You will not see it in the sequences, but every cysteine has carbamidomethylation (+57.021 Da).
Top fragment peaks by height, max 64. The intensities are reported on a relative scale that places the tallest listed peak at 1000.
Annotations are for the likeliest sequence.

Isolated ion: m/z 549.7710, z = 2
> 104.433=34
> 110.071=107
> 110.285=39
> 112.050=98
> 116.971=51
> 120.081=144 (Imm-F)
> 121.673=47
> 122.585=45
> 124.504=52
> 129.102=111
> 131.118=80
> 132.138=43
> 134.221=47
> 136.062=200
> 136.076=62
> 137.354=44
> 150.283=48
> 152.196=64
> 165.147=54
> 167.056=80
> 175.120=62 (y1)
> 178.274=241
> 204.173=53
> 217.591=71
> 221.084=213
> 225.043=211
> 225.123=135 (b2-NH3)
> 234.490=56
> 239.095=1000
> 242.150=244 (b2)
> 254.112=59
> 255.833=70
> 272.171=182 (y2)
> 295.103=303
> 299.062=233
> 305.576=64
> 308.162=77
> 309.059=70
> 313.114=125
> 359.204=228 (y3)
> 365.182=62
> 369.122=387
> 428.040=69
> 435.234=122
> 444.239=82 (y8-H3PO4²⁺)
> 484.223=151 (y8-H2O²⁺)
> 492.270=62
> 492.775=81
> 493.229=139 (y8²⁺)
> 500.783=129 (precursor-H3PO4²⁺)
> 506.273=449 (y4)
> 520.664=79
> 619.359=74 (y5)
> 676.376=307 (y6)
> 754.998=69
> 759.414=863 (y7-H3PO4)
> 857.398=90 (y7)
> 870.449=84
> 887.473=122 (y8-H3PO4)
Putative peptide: IQT[Phospho]GLFSPR
Match confidence: 0.99
Theoretical neutral mass: 1097.5271 Da
Residues the ladder does not order: none

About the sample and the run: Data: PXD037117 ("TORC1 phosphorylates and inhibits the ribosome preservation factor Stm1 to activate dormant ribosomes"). Organisms in this study: Saccharomyces cerevisiae and Homo sapiens. Cells lysed in guanidine HCl, reduced, alkylated with chloroacetamide, trypsin digested, C18 desalted, Fe(III)-IMAC phosphopeptide enrichment; EASY-nLC 1200 C18 nanoLC, Orbitrap Fusion Lumos DDA with HCD and Orbitrap MS2. Conditions of this sample: extract: phosphopeptides (Fe(III)-IMAC enrichment). MS instrument: Orbitrap Fusion Lumos.